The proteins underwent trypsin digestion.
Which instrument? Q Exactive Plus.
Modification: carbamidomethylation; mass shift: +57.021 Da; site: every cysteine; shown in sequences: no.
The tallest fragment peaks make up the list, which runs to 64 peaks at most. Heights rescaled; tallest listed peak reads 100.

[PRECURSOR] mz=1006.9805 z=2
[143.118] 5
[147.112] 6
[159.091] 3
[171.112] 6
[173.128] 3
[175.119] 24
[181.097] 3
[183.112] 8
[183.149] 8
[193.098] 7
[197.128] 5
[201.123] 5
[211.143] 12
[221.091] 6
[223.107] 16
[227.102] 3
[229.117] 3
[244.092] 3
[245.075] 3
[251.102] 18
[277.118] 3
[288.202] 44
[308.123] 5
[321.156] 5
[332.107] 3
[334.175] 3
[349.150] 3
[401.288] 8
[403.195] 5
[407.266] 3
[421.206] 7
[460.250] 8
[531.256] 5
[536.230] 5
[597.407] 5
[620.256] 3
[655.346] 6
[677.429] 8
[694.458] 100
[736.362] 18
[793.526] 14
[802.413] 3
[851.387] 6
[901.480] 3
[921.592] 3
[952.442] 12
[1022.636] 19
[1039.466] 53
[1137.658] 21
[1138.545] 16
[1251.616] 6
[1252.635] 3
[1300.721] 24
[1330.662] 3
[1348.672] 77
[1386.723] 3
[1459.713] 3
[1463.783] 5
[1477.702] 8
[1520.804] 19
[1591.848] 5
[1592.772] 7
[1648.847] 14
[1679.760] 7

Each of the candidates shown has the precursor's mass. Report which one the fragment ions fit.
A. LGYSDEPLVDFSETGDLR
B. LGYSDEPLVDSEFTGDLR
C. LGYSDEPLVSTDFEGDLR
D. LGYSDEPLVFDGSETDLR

C fits best. Totals of matched b and y ions: 14 for A, 14 for B, 16 for C and 13 for D.

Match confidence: confident
Peaks accounted for:
  143.118 a2
  171.112 b2
  175.119 y1
  183.149 PL-CO internal
  193.098 GY-CO internal
  201.123 DL-CO internal
  211.143 PL internal
  221.091 GY internal
  223.107 YS-CO internal
  227.102 EP internal
  229.117 DL internal
  245.075 DE internal
  251.102 YS internal
  277.118 FE internal
  288.202 y2
  308.123 GYS internal
  332.107 SDE internal
  334.175 b3
  403.195 b4-H2O
  421.206 b4
  460.250 y4
  536.230 b5
  736.362 y6
  851.387 y7
  952.442 y8
  1039.466 y9
  1138.545 y10
  1251.616 y11
  1330.662 y12-H2O
  1348.672 y12
  1459.713 y13-H2O
  1477.702 y13
  1679.760 y15